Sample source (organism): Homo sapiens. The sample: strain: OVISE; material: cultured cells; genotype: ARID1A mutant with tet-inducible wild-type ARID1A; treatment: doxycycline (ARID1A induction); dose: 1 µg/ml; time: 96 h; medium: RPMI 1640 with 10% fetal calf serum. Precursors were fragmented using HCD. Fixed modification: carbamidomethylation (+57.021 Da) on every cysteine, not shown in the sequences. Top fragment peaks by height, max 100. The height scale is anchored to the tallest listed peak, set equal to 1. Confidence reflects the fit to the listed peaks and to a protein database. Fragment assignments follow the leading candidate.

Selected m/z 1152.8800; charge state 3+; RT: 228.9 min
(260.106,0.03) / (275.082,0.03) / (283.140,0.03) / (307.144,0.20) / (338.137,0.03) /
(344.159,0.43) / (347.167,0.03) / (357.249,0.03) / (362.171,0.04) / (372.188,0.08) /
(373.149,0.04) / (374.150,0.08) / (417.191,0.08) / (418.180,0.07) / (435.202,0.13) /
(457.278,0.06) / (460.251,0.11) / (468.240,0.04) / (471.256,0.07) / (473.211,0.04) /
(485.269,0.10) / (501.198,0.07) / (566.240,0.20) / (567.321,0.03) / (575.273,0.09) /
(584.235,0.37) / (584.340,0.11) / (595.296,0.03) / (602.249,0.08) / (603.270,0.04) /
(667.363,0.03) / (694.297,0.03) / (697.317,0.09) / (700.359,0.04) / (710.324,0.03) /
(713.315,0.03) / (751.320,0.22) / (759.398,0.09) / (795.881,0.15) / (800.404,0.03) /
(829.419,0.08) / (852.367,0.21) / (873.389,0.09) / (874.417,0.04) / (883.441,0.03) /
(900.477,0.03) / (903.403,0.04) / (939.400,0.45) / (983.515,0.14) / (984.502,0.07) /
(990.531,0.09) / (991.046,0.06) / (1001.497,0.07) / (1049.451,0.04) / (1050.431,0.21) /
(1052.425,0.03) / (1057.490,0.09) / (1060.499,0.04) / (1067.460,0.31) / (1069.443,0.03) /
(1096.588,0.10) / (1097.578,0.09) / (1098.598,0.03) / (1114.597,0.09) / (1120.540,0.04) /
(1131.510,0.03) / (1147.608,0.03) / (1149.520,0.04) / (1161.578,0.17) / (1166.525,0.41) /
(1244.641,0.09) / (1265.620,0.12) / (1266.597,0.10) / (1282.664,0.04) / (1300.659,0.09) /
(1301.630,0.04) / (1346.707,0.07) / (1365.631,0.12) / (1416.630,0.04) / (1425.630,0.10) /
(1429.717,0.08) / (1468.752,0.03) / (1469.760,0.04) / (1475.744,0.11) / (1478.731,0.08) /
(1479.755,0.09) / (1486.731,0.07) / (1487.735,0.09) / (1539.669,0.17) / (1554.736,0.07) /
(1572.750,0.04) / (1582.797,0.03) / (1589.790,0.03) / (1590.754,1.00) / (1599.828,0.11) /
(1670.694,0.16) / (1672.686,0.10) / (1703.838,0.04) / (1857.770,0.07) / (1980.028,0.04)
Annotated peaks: int CV = 260.11; int NC = 275.08; y2 = 307.14; b4 = 372.19; int WEG = 373.15; int NCV = 374.15; y3-H2O = 417.19; y3-NH3 = 418.18; y3 = 435.20; a5 = 457.28; b5-NH3 = 468.24; b5 = 485.27; y4 = 566.24; b6-NH3 = 567.32; b6 = 584.34; y5 = 694.30; y12^2 = 713.32; y6 = 751.32; y7 = 852.37; b9-NH3 = 883.44; b9 = 900.48; y8 = 939.40; b10-H2O = 983.52; b10-NH3 = 984.50; y9-H2O = 1049.45; y9-NH3 = 1050.43; y9 = 1067.46; b11-H2O = 1096.59; b11-NH3 = 1097.58; b11 = 1114.60; y10 = 1166.53; b12-H2O = 1282.66; y12 = 1425.63; b13 = 1429.72; b14-H2O = 1468.75; b14-H2O isotope = 1469.76; b14 = 1486.73; b14 isotope = 1487.74; y13 = 1539.67; b15-NH3 = 1582.80; y27-H2O^2 = 1590.75; b15 = 1599.83; y14 = 1670.69
Leading candidate: IGSNIVTSQTIWEGLWMNCVVQSTGQMQCK via the M+1 peak
Match probability: 0.90
Mods: only the fixed ones | Theoretical neutral mass: 3454.6142 Da | Cleavages seen: 20 of 29 | Measured neutral mass: 3455.618 Da (M+1 peak) | Order not fixed by the main ion series: I1-N4, T7-Q9, T10-I11, W12-E13, C19-V20, C29-K30